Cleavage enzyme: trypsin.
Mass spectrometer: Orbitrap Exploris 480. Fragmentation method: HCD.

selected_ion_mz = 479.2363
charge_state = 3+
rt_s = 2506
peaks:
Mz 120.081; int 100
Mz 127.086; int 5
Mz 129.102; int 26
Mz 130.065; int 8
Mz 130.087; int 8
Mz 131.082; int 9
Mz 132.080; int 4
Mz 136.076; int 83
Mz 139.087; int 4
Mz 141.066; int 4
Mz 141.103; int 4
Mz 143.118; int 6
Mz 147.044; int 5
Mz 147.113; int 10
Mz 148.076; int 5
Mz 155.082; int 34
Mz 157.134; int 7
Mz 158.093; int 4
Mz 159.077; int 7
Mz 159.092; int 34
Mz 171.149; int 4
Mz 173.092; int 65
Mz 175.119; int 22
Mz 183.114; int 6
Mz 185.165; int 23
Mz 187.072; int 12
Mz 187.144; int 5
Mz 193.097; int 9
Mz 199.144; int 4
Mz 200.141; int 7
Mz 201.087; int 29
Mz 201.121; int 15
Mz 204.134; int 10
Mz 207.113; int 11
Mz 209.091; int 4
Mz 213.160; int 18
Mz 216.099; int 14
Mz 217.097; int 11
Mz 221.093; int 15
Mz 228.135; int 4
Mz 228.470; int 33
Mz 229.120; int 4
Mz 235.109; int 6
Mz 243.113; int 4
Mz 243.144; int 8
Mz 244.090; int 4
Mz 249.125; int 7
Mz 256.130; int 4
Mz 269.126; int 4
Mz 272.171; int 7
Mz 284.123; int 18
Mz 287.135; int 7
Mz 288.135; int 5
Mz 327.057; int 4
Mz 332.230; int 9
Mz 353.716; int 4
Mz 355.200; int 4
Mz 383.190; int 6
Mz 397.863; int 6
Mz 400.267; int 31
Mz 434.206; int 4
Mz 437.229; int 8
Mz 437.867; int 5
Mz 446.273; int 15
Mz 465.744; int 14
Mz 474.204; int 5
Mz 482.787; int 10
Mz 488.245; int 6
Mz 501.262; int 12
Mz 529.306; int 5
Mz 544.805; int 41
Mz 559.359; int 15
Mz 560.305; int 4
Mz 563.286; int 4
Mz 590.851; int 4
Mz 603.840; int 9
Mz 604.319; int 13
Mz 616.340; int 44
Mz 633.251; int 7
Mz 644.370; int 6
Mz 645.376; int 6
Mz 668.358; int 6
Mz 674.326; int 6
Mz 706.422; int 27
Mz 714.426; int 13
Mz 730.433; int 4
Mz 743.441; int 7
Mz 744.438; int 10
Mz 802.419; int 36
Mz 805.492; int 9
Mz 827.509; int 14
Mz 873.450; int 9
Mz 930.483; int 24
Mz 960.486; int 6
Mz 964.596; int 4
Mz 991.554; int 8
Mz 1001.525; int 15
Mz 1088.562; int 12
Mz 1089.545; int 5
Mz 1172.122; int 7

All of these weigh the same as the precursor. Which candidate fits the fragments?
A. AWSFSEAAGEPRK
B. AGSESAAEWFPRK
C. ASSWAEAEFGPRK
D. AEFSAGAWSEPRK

D (AEFSAGAWSEPRK). Counting the matched b and y ions gives 3 for A, 3 for B, 3 for C and 13 for D.

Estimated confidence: high, 99%
Peak assignments: imm F at 120.08, y1-H2O at 129.10, y1-NH3 at 130.09, y1 at 147.11, imm W at 159.09, a2 at 173.09, b2 at 201.09, internal SAG at 216.10, internal SAGA at 287.14, y3 at 400.27, y7++ at 437.23, y8++ at 465.74, y9++ at 501.26, y4 at 529.31, y5 at 616.34, y12-NH3++ at 674.33, y6 at 802.42, y7 at 873.45, y8 at 930.48, y9 at 1001.53, y10 at 1088.56
Probably co-isolated: YGEPGEVFINKGK/3 at m/z 479.92, with y2 at 204.13, b2 at 221.09, y3 at 332.23, y4 at 446.27, y5 at 559.36, b6 at 633.25, y6 at 706.42, y7 at 805.49, y9 at 991.55